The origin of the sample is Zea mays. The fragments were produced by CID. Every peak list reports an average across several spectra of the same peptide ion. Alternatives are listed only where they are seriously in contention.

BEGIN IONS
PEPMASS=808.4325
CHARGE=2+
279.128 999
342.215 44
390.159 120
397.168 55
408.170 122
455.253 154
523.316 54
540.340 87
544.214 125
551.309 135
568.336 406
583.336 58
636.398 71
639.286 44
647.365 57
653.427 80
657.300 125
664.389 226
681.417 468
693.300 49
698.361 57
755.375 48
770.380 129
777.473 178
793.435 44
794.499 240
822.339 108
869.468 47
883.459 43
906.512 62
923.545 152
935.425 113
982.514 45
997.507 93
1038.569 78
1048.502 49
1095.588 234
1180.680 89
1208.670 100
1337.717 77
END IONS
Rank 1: NLINLLLEN(deam)GIEPY
How sure: very strong, 99%
Chemical formula: C74H118N16O24 | Bond coverage: 9 of 13 | Source protein: 4-hydroxy-7-methoxy-3-oxo-3,4-dihydro-2H-1,4-benzoxazin-2-yl glucoside beta-D-glucosidase 1, chloroplastic (GLU1, P49235) | Position in protein: 178-191 | Species: Zea mays | Order not fixed by the main ion series: N1-N4, P13-Y14
Fragment assignments:
  279.128 y2
  681.417 b6
  568.336 b5
  794.499 b7
  1095.588 b10
  664.389 b6-NH3
  777.473 b7-NH3
  455.253 b4
  923.545 b8
  551.309 b5-NH3
  408.170 y3
  390.159 y3-H2O
  935.425 y8
  822.339 y7
  1208.670 b11
  1180.680 a11
  540.340 a5
  653.427 a6
  1038.569 b9
  1337.717 b12
  906.512 b8-NH3
  1048.502 y9
  693.300 y6